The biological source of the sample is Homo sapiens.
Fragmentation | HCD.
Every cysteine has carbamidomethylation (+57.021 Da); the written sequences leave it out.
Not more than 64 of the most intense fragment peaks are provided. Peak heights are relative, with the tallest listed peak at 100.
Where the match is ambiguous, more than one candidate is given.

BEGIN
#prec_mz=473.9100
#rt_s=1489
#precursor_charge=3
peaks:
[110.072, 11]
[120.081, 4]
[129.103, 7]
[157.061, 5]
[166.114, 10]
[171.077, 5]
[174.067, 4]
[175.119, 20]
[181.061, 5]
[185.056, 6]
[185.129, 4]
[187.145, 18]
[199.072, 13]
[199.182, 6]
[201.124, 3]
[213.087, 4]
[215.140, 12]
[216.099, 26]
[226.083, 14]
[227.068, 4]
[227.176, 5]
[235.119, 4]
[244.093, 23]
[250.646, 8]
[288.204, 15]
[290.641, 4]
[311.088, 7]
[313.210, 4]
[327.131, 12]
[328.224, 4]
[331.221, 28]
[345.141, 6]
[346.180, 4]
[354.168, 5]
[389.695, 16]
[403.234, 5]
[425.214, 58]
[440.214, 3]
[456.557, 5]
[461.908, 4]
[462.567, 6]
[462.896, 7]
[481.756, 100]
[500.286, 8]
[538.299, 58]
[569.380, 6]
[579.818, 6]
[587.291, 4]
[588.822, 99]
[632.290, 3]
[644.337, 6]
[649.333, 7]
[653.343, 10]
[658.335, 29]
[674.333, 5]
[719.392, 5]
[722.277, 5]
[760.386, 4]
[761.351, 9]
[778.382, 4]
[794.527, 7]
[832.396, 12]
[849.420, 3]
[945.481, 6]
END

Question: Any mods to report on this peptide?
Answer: No, nothing to report.

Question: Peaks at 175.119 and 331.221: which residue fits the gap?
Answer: Observed 156.102, residue mass 156.101, matched to arginine (R).

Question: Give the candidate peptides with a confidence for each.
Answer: NETILASSGTDRR
How sure: secure

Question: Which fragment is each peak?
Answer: 166.11 y2²⁺, 175.12 y1, 185.13 int. LA, 187.15 int. TI-CO, 199.18 int. IL-CO, 215.14 int. TI, 216.10 a2, 226.08 b2-H2O, 227.07 b2-NH3, 227.18 int. IL, 244.09 b2, 313.21 y2-H2O, 327.13 b3-H2O, 328.22 int. TIL, 331.22 y2, 345.14 b3, 346.18 y6²⁺, 389.70 y7²⁺, 425.21 y8²⁺, 440.21 b4-H2O, 481.76 y9²⁺, 538.30 y10²⁺, 579.82 y11-H2O²⁺, 587.29 y5-NH3, 588.82 y11²⁺, 644.34 y12-H2O²⁺, 653.34 y12²⁺, 761.35 y7-NH3, 778.38 y7, 832.40 y8-NH3, 849.42 y8, 945.48 y9-NH3

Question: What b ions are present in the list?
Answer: b2 and b3.

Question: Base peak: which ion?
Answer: Peak m/z 481.756 -> y9²⁺: the last 9 residues (LASSGTDRR), charge 2+.